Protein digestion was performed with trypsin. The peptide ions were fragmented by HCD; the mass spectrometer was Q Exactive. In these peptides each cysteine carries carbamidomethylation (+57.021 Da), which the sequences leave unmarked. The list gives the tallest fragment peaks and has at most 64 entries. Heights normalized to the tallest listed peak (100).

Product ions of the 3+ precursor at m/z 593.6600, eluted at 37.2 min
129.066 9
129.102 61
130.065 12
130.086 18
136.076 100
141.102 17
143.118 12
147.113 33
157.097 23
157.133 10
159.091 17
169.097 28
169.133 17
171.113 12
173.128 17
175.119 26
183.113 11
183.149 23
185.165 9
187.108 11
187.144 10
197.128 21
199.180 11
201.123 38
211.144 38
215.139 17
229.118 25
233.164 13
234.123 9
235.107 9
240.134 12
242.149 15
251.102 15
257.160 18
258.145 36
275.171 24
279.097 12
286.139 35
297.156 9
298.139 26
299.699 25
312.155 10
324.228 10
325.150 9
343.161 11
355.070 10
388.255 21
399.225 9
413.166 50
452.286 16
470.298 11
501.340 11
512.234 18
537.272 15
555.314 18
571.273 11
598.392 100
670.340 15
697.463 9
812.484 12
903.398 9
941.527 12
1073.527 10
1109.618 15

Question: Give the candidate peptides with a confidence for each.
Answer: GDLGVEVPAEDVPLIQK - 0.99

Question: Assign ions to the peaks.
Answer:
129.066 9 ?
129.102 61 y1-H2O
130.065 12 ?
130.086 18 y1-NH3
136.076 100 ?
141.102 17 ?
143.118 12 ?
147.113 33 y1
157.097 23 ?
157.133 10 ?
159.091 17 ?
169.097 28 ?
169.133 17 ?
171.113 12 ?
173.128 17 ?
175.119 26 ?
183.113 11 ?
183.149 23 ?
185.165 9 ?
187.108 11 ?
187.144 10 ?
197.128 21 ?
199.180 11 ?
201.123 38 ?
211.144 38 ?
215.139 17 ?
229.118 25 ?
233.164 13 ?
234.123 9 ?
235.107 9 ?
240.134 12 ?
242.149 15 ?
251.102 15 ?
257.160 18 y2-H2O
258.145 36 a3
275.171 24 y2
279.097 12 ?
286.139 35 b3
297.156 9 ?
298.139 26 internal-PAE
299.699 25 y5++
312.155 10 internal-DVP
324.228 10 internal-PLI
325.150 9 b4-H2O
343.161 11 b4
355.070 10 ?
388.255 21 y3
399.225 9 internal-LGVE
413.166 50 internal-PAED
452.286 16 internal-PLIQ
470.298 11 ?
501.340 11 y4
512.234 18 internal-PAEDV
537.272 15 ?
555.314 18 y10++
571.273 11 b6
598.392 100 y5
670.340 15 b7
697.463 9 y6
812.484 12 y7
903.398 9 ?
941.527 12 y8
1073.527 10 ?
1109.618 15 y10

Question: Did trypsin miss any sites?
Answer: Zero.

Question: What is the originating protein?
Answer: Pyruvate kinase (pyk, A0ABR7K9N7, Catenibacterium faecis), residues 248 to 264.

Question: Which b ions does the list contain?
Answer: b3, b4, b6 and b7.

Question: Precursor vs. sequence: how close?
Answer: Theoretical m/z = 593.6560, thus error = +6.7 ppm.